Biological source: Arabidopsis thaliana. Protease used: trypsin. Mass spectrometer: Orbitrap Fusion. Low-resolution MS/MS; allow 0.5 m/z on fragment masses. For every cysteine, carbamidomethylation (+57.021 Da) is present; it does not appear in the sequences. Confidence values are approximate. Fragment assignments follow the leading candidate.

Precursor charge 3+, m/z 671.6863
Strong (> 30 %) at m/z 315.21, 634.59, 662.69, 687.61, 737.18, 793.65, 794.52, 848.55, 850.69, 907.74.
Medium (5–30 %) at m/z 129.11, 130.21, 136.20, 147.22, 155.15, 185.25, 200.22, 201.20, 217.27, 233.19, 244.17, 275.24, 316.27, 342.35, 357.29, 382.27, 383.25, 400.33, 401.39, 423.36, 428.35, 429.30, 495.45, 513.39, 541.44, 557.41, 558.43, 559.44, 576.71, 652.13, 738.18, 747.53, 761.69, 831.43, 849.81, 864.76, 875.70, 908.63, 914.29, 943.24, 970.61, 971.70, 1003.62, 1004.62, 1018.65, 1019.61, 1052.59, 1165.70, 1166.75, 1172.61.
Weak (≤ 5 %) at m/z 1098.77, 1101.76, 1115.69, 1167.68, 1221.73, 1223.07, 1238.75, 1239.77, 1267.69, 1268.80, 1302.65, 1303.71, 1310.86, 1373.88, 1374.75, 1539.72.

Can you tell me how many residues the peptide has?
21 residues in total.

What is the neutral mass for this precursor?
The neutral mass is 2012.037 Da, from (m/z − 1.00728) × 3.

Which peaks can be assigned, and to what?
  129.11 b2 or y1-H2O
  147.22 y1
  200.22 b3
  275.24 y3
  315.21 b4
  400.33 a5
  428.35 b5
  429.30 b5 iso1
  513.39 a6
  541.44 b6
  559.44 y6
  652.13 y13++
  687.61 y14++
  737.18 y15++
  747.53 y8
  793.65 y16++
  831.43 y9-NH3
  848.55 y9 or b9
  907.74 y18++
  943.24 y19++
  971.70 y20++
  1018.65 y11
  1019.61 y11 iso1
  1052.59 b11
  1165.70 y12 or b12
  1302.65 y13
  1303.71 y13 iso1
  1373.88 y14
  1374.75 y14 iso1

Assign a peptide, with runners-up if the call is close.
AGADIIVAHM[Oxidation]GLTTSGNIGAK 0.99

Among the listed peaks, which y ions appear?
y1, y3, y6, y8, y11, y13, y14, y15, y16, y18, y19 and y20.

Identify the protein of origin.
AT5G66420 protein (At5g66420, Q9FJZ7), residues 651 to 671; the same sequence is also encoded elsewhere (other genes: 3).